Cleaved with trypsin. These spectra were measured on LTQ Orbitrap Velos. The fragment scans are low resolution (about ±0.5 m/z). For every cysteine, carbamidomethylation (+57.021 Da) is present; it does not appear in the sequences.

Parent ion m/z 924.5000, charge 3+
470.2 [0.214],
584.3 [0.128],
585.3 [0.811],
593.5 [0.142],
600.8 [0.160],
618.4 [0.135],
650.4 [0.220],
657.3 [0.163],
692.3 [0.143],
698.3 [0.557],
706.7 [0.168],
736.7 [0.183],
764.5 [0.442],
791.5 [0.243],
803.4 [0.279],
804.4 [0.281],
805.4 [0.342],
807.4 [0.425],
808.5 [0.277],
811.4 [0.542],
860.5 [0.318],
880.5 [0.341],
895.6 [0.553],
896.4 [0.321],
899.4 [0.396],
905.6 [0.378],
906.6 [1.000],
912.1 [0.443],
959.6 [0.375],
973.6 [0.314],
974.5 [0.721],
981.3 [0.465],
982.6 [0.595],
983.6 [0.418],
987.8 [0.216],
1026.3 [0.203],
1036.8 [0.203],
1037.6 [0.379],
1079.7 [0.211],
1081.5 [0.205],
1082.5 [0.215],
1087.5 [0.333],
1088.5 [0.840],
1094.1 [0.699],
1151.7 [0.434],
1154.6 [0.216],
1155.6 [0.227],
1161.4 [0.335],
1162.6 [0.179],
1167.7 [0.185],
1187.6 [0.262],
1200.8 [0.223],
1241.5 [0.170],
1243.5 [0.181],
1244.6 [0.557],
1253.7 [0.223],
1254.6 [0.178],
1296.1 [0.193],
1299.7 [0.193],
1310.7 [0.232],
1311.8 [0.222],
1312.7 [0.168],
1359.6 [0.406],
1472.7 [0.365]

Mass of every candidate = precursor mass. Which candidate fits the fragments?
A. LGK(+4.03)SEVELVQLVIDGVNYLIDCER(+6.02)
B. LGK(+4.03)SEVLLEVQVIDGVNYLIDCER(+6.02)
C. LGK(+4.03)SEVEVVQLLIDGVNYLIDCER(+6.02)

Answer A: LGK(+4.03)SEVELVQLVIDGVNYLIDCER(+6.02). Totals of matched b and y ions: 28 for A, 25 for B and 23 for C.

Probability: 0.99
What each peak is:
* 470.2 = y3
* 585.3 = y4
* 600.8 = b11++
* 618.4 = b6
* 650.4 = b12++
* 698.3 = y5
* 764.5 = b14++
* 811.4 = y6
* 860.5 = b8
* 899.4 = b17++
* 959.6 = b9
* 974.5 = y7
* 981.3 = b18++
* 1037.6 = b19++
* 1088.5 = y8
* 1094.1 = b20++
* 1151.7 = b21++
* 1187.6 = y9
* 1200.8 = b11
* 1244.6 = y10
* 1296.1 = b23++
* 1299.7 = b12
* 1359.6 = y11
* 1472.7 = y12